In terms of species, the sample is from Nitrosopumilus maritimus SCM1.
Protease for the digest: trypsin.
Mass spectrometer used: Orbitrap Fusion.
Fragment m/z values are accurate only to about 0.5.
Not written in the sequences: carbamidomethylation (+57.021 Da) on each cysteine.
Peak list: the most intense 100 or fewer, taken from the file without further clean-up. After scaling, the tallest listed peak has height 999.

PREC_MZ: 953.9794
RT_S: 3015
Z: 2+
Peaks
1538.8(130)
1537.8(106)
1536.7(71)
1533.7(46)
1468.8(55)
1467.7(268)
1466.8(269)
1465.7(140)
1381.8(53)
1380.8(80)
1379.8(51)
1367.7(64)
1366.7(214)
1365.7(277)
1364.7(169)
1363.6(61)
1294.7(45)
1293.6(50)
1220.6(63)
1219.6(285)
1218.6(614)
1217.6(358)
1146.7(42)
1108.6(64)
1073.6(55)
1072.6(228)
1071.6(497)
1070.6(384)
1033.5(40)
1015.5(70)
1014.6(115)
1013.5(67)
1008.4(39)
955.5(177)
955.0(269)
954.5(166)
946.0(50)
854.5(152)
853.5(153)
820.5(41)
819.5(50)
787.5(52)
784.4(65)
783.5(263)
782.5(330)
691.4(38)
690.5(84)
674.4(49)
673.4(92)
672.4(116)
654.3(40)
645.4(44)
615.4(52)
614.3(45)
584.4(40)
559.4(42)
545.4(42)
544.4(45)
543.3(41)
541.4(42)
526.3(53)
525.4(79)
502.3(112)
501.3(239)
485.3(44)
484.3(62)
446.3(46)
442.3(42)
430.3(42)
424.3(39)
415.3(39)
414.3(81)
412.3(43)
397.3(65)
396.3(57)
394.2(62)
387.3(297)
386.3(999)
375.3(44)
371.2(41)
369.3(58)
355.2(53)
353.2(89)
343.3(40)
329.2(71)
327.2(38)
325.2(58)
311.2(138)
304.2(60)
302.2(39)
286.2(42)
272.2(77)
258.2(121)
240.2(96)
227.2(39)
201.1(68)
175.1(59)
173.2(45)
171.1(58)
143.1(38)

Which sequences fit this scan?
GLSLATFFGCAPAIDPNR
Confidence: 99%
Alternative assignments: n/a

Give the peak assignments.
386.3 (y(3)); 1070.6 (y(10)); 1217.6 (y(11)); 782.5 (y(7)); 387.3 (y(3)+i); 501.3 (y(4)); 1364.7 (y(12)); 853.5 (y(8)); 1465.7 (y(13)); 258.2 (b(3)); 672.4 (b(7)-H2O); 240.2 (b(3)-H2O); 353.2 (b(4)-H2O); 690.5 (b(7)); 414.3 (a(5)); 525.4 (b(6)-H2O); 272.2 (y(2)-NH3); 1536.7 (y(14)); 1013.5 (y(9)); 484.3 (y(4)-NH3); 175.1 (y(1)); 171.1 (b(2)); 369.3 (y(3)-NH3); 1293.6 (b(13)); 819.5 (b(8)-H2O); 614.3 (y(5)); 1294.7 (b(13)+i); 442.3 (b(5)); 543.3 (b(6)); 371.2 (b(4)); 343.3 (a(4)); 424.3 (b(5)-H2O); 691.4 (b(7)+i); 143.1 (a(2))

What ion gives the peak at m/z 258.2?
Identity of m/z 258.2: b(3) - the first 3 residues (GLS), charge 1+.

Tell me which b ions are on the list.
b2, b3, b4, b5, b6, b7 and b13.

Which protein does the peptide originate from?
Radical SAM domain protein (Nmar_1388, A9A3M2), residues 20 to 37.

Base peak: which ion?
m/z 386.3 is y(3): the last 3 residues (PNR), charge 1+.